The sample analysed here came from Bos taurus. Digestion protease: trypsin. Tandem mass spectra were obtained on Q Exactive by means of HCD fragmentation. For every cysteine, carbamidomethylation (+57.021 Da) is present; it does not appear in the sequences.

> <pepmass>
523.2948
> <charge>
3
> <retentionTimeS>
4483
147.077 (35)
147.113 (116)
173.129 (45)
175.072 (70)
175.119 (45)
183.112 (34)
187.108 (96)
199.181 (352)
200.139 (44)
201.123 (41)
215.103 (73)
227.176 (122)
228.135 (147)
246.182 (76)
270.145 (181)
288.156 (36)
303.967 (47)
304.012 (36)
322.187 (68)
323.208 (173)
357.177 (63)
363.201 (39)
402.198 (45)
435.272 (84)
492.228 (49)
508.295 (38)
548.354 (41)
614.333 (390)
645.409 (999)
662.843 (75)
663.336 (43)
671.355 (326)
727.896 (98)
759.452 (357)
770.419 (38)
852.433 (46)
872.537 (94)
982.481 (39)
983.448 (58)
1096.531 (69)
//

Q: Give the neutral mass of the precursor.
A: 1566.863 Da, which is the difference m/z − 1.00728 multiplied by 3.

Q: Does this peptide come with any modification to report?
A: No.

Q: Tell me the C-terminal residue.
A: Lysine [K].

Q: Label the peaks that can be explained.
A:
y1 147.113
y2 246.182
y8^2+ 508.295
y10^2+ 614.333
y11^2+ 671.355
y12^2+ 727.896
b2 227.176
y11-NH3^2+ 662.843
b3-H2O 323.208
a2 199.181

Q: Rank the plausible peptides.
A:
1. LLNPDELREEIVK (99%)
Further peaks fit a co-eluting peptide: SSLNPILFR (2+, m/z 523.80): b2 175.072, y1 175.119, b3 288.156, y2 322.187, b4 402.198, y3 435.272, y4 548.354, y5 645.409, y6 759.452, y7 872.537